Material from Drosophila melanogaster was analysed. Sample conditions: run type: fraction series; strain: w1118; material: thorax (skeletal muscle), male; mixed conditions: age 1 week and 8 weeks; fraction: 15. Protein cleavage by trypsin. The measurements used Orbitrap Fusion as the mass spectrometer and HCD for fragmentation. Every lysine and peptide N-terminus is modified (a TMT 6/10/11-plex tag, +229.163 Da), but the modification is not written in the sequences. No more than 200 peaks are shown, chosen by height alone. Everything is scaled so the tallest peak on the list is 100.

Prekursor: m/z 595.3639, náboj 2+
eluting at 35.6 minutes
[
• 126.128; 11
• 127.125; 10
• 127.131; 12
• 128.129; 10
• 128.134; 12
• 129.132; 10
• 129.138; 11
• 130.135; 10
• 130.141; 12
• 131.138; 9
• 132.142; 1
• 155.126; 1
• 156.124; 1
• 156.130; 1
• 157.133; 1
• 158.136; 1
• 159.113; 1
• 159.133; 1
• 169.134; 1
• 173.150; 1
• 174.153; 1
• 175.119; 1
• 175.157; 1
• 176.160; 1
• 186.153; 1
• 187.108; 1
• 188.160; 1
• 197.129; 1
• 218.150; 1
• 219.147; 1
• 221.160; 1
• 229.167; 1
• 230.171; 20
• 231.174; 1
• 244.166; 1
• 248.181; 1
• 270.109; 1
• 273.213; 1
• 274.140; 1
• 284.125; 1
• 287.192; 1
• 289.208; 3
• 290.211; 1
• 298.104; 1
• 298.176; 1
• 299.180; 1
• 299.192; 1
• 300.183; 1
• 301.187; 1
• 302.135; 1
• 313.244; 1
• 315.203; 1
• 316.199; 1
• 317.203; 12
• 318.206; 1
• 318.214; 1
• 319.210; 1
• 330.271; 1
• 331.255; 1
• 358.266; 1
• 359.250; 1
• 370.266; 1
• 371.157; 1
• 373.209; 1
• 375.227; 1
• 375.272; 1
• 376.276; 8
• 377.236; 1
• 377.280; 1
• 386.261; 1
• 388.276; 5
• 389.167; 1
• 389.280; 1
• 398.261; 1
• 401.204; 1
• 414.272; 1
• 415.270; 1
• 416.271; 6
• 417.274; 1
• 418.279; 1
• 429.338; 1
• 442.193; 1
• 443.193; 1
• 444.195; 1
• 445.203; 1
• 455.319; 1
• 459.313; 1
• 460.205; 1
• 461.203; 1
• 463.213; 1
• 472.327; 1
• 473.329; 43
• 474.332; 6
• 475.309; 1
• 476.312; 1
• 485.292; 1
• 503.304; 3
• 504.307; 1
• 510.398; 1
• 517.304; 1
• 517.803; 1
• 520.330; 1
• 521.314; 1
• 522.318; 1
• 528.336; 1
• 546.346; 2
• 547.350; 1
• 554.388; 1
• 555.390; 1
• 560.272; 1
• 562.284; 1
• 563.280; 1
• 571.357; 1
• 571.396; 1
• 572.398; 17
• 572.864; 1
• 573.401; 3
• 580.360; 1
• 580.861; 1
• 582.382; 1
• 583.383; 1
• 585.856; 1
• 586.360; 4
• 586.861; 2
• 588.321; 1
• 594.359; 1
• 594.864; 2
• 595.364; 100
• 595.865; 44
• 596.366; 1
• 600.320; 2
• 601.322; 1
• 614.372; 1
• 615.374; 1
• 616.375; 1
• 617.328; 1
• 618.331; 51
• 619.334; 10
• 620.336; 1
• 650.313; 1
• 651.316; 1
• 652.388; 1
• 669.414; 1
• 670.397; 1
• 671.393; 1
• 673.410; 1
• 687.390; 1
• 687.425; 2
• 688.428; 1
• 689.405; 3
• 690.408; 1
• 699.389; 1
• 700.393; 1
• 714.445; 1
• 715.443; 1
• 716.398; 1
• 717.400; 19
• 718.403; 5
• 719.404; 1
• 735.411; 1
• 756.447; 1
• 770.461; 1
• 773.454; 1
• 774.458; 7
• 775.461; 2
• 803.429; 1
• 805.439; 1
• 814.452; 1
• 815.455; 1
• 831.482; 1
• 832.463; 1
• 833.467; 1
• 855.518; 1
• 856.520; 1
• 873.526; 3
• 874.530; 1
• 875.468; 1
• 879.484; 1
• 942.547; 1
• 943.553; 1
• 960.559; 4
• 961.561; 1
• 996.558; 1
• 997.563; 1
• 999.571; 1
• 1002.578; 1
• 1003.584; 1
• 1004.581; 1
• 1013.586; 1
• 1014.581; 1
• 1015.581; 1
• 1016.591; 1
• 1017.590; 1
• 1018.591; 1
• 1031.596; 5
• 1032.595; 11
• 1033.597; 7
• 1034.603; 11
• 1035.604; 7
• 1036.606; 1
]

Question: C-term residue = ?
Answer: Lysine, written K.

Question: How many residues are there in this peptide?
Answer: Length: 7 residues.

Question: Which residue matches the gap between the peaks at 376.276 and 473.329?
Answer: Peak-to-peak difference 97.053; matches proline (P), residue mass 97.053.

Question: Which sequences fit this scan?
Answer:
#1 SVSDVPK	0.99

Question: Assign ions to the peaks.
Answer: precursor^2+ (595.364) | b4 (618.331) | precursor^2+ M+1 (595.865) | y2 (473.329) | intact tag (230.171) | b5 (717.400) | y3 (572.398) | reporter ion (128.134) | reporter ion (127.131) | b1 (317.203) | reporter ion (130.141) | reporter ion (129.138) | reporter ion (126.128) | reporter ion (128.129) | reporter ion (127.125) | b4 M+1 (619.334) | reporter ion (130.135) | reporter ion (129.132) | reporter ion (131.138) | y1 (376.276) | y5 (774.458) | y2 M+1 (474.332) | b2 (416.271) | b5 M+1 (718.403) | a2 (388.276) | precursor-H2O^2+ (586.360) | a1 (289.208) | b3 (503.304) | y3 M+1 (573.401) | y6 (873.526) | a5 (689.405) | y4 (687.425) | b4-H2O (600.320) | y5 M+1 (775.461) | precursor-H2O^2+ M+1 (586.861) | y3-H2O (554.388) | b1 M+1 (318.206) | intact tag M+1 (231.174) | y6 M+1 (874.530) | b2-H2O (398.261) | b2 M+1 (417.274) | a3 (475.309) | y1 M+1 (377.280) | b6 (814.452) | int VSD (302.135) | b5-H2O (699.389) | a5 M+1 (690.408) | y4 M+1 (688.428) | b3 M+1 (504.307) | precursor^2+ M+2 (596.366) | a2 M+1 (389.280) | b4-H2O M+1 (601.322) | int VS (187.108) | y2-H2O (455.319) | y5-H2O (756.447) | b3-H2O (485.292) | y4-H2O (669.414) | b4 M+2 (620.336) | y3-H2O M+1 (555.390) | y4-NH3 (670.397) | b6 M+1 (815.455) | int VSD-H2O (284.125) | a1 M+1 (290.211) | reporter ion M+1 (132.142) | int VP (197.129) | int VS-CO (159.113) | b2 M+2 (418.279) | y6-H2O (855.518) | y1-H2O (358.266) | b5 M+2 (719.404) | y1-NH3 (359.250) | int VSDV (401.204) | y6-H2O M+1 (856.520) | b5-H2O M+1 (700.393) | int VP-CO (169.134) | a3 M+1 (476.312)